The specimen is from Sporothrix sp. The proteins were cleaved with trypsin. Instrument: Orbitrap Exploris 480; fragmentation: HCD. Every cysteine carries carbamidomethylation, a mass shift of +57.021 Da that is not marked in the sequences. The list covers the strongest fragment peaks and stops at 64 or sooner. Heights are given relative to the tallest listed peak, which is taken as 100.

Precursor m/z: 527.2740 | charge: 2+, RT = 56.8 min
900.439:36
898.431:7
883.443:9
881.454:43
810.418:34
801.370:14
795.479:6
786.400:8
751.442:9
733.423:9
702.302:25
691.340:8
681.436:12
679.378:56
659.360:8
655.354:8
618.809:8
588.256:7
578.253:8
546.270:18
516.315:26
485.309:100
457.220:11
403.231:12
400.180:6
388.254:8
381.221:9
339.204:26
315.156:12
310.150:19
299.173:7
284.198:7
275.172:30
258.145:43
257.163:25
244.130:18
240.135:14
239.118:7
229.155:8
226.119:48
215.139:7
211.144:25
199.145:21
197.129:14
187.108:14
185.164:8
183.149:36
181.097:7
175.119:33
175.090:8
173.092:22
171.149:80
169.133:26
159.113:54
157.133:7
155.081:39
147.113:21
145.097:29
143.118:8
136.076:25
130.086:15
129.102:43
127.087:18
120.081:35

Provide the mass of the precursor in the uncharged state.
Multiplying (m/z − 1.00728) by 2 gives a neutral mass of 1052.533 Da.

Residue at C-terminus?
Arginine (R).

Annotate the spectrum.
imm. Y: 136.08
a2: 145.10
b2-H2O: 155.08
b2: 173.09
y1: 175.12
b3-H2O: 226.12
b3: 244.13
y3: 403.23
y4: 516.32
y5: 679.38
y6: 810.42
y7: 881.45

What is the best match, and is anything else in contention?
ATAMYLIDR
Chance of being right: 0.99
Runners-up: none found